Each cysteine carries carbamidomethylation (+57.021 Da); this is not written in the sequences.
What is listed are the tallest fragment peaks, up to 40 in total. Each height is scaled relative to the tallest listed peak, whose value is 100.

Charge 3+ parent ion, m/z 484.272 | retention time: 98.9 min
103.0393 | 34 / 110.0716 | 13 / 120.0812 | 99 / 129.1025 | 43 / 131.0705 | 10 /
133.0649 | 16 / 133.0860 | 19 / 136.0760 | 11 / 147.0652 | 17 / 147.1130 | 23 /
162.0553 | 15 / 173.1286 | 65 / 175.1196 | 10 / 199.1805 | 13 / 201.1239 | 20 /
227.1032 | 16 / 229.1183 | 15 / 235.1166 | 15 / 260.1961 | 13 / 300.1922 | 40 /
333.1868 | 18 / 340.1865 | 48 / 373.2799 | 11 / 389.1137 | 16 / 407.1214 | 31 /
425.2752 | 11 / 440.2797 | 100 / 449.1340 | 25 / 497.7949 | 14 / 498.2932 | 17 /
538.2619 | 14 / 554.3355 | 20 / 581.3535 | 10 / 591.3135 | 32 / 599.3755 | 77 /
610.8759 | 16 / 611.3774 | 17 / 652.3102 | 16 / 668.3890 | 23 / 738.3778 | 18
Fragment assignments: 147.1130 = y1 | 260.1961 = y2 | 373.2799 = y3 | 599.3755 = y5 | 300.1922 = y5++ | 201.1239 = b2 | 591.3135 = b5 | 738.3778 = b6 | 129.1025 = y1-H2O | 173.1286 = a2 | 340.1865 = int. PEL | 538.2619 = int. KDFF | 120.0812 = immonium F
Peptide call: SIKDFFNPELIK
Estimated confidence: 99%
Elemental formula: C69H107N15O19 | Intensity explained: 48% | Bonds covered: 7 of 11 | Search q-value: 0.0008 | Protein's organism: Saccharomyces cerevisiae | Order not fixed by the main ion series: S1-I2, K3-F5, P8-E9

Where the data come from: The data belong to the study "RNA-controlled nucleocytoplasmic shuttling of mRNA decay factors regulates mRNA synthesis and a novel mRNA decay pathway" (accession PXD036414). The sample under study is from Saccharomyces cerevisiae. Recorded for this sample: treatment: anti-FLAG pull-down (bait Xrn1-FLAG); extract: SDS-PAGE in-gel tryptic digest. The peptides result from digestion with trypsin. The mass spectrometer used was Q Exactive, with HCD as the fragmentation method.